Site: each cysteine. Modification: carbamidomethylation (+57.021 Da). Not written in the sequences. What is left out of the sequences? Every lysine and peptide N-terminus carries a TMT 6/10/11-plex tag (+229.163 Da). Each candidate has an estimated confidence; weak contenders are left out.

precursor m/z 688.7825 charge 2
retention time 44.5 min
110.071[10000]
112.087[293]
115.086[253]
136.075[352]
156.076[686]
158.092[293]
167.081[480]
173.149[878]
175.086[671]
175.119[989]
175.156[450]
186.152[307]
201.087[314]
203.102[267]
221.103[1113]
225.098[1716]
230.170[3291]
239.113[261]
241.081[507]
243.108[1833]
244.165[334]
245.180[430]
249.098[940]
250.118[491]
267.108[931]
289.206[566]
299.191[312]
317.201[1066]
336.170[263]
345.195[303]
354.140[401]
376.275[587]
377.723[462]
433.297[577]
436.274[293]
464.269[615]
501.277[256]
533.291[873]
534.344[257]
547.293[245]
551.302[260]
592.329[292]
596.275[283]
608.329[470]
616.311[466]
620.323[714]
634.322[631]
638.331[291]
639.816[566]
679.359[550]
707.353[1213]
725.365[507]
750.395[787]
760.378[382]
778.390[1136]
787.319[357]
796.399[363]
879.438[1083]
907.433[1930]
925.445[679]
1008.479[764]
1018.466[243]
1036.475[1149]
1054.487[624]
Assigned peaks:
immonium H: 110.071
int AE: 201.087
y2-H3PO4: 225.098
tag ion: 230.170
int EH-CO: 239.113
int EH-H2O: 249.098
int EH: 267.108
a1: 289.206
b1: 317.201
y3-H3PO4: 354.140
a2: 436.274
b2: 464.269
b3-H2O: 533.291
b3: 551.302
b9^2+: 596.275
b4-H2O: 620.323
b4: 638.331
b5-H2O: 707.353
b5: 725.365
b6-H2O: 778.390
b6: 796.399
b7-H2O: 907.433
b7: 925.445
b8-H2O: 1036.475
b8: 1054.487
Peptide call: SFSSSAEEHS(+79.97) - low; else SFSSS(+79.97)AEEHS - low; else SFSS(+79.97)SAEEHS - very low
Protein match: Small glutamine-rich tetratricopeptide repeat-containing protein beta (SGTB, Q96EQ0) | Observed mass: 1375.550 Da

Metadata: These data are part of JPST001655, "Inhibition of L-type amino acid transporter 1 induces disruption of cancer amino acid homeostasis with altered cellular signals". The sample was obtained from Homo sapiens. Recorded for this sample: material: biliary tract cancer cells; strain: KKU-100; time: 15 min; extract: Fe(III)-IMAC phosphopeptide enrichment. Proteins were subjected to digestion with trypsin. Data acquired on Q Exactive.